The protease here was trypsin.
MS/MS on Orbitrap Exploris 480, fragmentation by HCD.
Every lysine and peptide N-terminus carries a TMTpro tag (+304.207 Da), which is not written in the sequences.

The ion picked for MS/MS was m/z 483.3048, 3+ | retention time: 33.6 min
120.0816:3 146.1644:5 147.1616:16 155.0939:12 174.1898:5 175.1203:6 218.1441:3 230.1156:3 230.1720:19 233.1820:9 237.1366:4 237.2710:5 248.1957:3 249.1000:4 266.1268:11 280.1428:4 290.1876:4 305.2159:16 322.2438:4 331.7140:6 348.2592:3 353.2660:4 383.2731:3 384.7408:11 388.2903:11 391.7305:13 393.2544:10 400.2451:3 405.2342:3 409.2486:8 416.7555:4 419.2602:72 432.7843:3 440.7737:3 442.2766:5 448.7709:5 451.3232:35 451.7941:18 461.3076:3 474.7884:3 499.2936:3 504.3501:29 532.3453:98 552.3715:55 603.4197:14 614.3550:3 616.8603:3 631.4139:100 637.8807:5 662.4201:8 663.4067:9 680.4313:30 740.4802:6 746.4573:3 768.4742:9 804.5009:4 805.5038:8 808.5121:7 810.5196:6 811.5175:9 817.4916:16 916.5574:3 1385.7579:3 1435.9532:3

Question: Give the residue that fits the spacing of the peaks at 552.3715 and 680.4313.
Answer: Observed 128.0598, residue mass 128.0586, matched to glutamine (Q).

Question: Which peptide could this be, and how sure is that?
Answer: NIVHQTK
Probability: 99%

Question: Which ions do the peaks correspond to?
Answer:
631.4139  b3
532.3453  b2
419.2602  b1
552.3715  y2
451.3232  y1
680.4313  y3
504.3501  a2
305.2159  cleaved tag
817.4916  y4
603.4197  a3
266.1268  int. HQ
384.7408  b4 2+
768.4742  b4
663.4067  y3-NH3
409.2486  y4 2+
662.4201  y3-H2O
740.4802  a4
331.7140  y3-H2O 2+
448.7709  b5 2+
237.1366  int. VH
499.2936  b6 2+
400.2451  y4-H2O 2+
230.1156  int. QT
916.5574  y5

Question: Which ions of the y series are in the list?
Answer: y1, y2, y3, y4 and y5.

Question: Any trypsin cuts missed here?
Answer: Count: 0.